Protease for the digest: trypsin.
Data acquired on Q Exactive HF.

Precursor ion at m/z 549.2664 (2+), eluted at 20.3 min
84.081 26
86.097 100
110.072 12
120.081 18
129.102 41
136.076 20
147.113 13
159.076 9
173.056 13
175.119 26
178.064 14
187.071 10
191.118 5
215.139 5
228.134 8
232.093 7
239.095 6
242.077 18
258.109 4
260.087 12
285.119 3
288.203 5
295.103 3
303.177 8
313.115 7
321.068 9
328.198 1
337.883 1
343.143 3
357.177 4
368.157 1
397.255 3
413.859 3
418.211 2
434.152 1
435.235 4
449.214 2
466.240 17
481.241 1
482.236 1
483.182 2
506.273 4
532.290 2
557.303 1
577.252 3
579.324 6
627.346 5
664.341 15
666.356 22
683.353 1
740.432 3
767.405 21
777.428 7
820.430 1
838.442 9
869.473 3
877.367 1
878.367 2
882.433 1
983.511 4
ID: DGSATSIYGAR [99%]
Calculated monoisotopic mass: 1096.5149 Da
Mass error: +3.0 ppm
Matched intensity: 54%
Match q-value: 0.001
Observed mass: 1096.518 Da
Assigned peaks: immonium L/I at 86.097, immonium Y at 136.076, SA internal at 159.076, b2 at 173.056, y1 at 175.119, a3 at 232.093, b3-H2O at 242.077, b3 at 260.087, y3 at 303.177, b4-H2O at 313.115, y4-NH3 at 449.214, y4 at 466.240, y5 at 579.324, y6 at 666.356, y7 at 767.405, y8-H2O at 820.430, y8 at 838.442